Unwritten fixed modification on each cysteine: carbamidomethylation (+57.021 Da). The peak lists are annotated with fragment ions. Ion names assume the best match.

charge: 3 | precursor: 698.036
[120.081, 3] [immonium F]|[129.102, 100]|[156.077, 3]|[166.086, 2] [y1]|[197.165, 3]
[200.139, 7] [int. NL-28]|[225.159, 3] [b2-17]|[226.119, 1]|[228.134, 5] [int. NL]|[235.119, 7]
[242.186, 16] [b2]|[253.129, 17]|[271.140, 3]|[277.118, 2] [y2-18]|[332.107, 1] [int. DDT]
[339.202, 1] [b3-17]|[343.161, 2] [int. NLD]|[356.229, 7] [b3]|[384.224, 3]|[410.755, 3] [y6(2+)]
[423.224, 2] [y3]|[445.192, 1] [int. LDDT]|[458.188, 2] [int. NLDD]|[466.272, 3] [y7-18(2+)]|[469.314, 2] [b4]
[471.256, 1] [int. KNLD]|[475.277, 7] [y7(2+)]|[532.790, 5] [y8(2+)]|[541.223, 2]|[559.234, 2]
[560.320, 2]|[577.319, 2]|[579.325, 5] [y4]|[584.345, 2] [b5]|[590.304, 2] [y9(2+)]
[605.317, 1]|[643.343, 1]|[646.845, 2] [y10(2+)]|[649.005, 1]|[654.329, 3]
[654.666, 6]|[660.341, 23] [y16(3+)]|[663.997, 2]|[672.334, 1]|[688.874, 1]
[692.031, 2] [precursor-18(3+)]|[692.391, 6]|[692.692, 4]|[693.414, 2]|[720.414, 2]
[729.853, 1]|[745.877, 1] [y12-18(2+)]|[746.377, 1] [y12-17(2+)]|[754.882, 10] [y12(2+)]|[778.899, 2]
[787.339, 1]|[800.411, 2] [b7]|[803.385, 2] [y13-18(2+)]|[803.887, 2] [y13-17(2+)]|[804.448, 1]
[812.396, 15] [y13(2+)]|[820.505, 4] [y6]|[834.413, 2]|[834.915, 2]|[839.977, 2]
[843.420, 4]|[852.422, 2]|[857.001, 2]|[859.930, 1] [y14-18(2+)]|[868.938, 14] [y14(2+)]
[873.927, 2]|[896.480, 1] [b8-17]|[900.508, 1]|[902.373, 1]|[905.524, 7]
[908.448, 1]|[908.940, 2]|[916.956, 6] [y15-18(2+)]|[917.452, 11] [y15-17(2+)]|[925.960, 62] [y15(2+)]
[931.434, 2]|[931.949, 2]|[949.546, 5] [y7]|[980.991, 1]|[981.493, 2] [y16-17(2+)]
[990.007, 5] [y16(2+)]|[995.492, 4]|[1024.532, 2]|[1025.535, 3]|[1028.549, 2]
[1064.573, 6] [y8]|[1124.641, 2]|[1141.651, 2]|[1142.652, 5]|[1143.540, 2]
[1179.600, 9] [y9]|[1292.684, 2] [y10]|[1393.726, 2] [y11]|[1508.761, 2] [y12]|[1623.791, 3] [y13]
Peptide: IKNLDDTIDDEKLRKEF 99%
Modified residues: none; Intensity explained: 54%; Backbone bonds with an ion: 14 of 16; Protein match: Polyadenylate-binding protein 4 (PABPC4, Q13310); Position in protein: 298-314; Observed mass: 2091.086 Da; Residues whose order the peaks leave open: K12-L13, K15-E16

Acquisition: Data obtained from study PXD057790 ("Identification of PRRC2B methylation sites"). The analysed material came from Homo sapiens. Sample details: strain: HEK 293T; extract: chymotrypsin digest. Cleavage enzyme: chymotrypsin. MS instrument: Q Exactive | fragmentation: HCD.